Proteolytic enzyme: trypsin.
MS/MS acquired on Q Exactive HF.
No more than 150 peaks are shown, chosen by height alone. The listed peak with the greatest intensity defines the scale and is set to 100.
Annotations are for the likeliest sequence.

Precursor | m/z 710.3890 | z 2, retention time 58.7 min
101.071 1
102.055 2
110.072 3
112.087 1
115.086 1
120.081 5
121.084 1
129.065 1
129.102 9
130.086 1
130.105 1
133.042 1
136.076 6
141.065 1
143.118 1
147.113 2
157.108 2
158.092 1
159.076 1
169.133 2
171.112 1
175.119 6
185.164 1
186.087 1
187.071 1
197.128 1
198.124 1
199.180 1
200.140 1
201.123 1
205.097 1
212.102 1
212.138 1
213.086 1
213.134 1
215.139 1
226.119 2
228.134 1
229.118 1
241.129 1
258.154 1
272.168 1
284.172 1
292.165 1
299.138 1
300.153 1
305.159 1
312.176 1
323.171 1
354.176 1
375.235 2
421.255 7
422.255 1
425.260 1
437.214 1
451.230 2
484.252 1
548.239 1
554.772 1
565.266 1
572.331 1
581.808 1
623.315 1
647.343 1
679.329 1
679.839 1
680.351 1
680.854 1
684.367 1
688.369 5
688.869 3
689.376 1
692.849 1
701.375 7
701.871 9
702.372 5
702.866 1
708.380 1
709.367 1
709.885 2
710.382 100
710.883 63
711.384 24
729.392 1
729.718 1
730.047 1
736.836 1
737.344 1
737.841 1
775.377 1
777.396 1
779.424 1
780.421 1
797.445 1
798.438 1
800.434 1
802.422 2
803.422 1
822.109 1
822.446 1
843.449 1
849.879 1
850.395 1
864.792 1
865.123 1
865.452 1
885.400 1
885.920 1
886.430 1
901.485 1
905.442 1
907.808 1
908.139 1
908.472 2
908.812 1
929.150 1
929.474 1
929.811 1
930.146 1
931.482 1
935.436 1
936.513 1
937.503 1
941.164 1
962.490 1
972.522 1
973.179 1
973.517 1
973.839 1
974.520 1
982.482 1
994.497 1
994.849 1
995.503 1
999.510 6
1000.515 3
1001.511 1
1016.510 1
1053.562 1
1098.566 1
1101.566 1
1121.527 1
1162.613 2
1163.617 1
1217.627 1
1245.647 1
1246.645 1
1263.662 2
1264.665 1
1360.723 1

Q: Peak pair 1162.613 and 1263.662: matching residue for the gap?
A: The gap amounts to 101.049; the matching residue is threonine (T) at residue mass 101.048.

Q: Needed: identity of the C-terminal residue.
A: Arginine, R.

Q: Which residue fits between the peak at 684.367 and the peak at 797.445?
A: A difference of 113.078 is observed; it matches leucine or isoleucine (L/I), residue mass 113.084.

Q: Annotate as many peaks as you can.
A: 102.055 = imm(E), 112.087 = imm(R-NH3), 120.081 = imm(F), 121.084 = imm(F) isotope, 157.108 = y1-H2O, 158.092 = y1-NH3, 175.119 = y1, 241.129 = b2-NH3, 258.154 = b2, 305.159 = y2-NH3, 421.255 = y3, 422.255 = y3 isotope, 484.252 = b4, 581.808 = y10^2+, 623.315 = y5, 684.367 = b6, 701.375 = precursor-H2O^2+, 701.871 = precursor-NH3^2+, 702.372 = precursor-NH3^2+ isotope, 710.382 = precursor^2+, 710.883 = precursor^2+ isotope, 711.384 = precursor^2+ 2nd isotope, 780.421 = b7-NH3, 797.445 = b7, 936.513 = y8, 982.482 = b9-NH3, 999.510 = b9, 1000.515 = b9 isotope, 1001.511 = b9 2nd isotope, 1162.613 = y10, 1163.617 = y10 isotope, 1245.647 = b11, 1246.645 = b11 isotope, 1263.662 = y11, 1264.665 = y11 isotope

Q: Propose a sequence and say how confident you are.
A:
- RTPETVISDVFR (90%)

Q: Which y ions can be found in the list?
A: y1, y3, y5, y8, y10 and y11.